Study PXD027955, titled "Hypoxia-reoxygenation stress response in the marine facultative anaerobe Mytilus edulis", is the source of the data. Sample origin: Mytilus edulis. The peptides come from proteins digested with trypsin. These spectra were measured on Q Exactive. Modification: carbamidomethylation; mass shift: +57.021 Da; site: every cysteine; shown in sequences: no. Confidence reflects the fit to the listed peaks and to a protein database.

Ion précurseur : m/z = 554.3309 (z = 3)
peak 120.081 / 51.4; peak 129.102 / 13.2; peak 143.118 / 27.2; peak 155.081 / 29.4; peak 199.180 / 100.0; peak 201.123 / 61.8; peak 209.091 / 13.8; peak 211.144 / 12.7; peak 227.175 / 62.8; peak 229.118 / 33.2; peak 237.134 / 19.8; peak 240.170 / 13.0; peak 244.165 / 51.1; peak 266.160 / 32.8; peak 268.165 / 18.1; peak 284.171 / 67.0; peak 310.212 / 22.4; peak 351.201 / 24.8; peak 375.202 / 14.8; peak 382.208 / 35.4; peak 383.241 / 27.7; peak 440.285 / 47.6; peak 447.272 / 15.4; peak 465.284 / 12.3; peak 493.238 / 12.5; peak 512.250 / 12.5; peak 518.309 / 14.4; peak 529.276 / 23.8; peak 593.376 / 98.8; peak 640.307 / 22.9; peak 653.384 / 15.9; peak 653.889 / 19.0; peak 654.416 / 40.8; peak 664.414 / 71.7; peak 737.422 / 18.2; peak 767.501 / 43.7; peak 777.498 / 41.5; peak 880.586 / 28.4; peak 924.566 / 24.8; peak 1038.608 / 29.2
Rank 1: ILEPGINFLAPIVHK
Confidence: confident, 99%
Mods: none
Theoretical neutral mass: 1659.9712 Da
Precursor error: -0.2 ppm
Matched intensity: 65%
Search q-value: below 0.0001
Protein: Uncharacterized protein C16G5.07c,Stomatin-like protein 2, mitochondrial (MEDL_5440, A0A8S3Q175)
Taxon: Mytilus edulis
Observed mass: 1659.971 Da
Residues whose order the peaks leave open: P4-I6, P11-I12, H14-K15
Labelled peaks: 284.17 = y2 +HK; 383.24 = y3 +V; 593.38 = y5 +PI; 664.41 = y6 +A; 777.50 = y7 +L; 924.57 = y8 +F; 1038.61 = y9 +N; 653.38 = y12^2 +PGI; 227.18 = b2 +IL; 737.42 = b7; 129.10 = y1-H2O; 266.16 = y2-H2O; 199.18 = a2; 155.08 = internal PG; 211.14 = internal PI; 237.13 = internal VH; 268.17 = internal PGI; 310.21 = internal PIV; 375.20 = internal INF; 382.21 = internal PGIN; 447.27 = internal PIVH; 529.28 = internal PGINF; 120.08 = immonium F; 653.89 = y12^2+i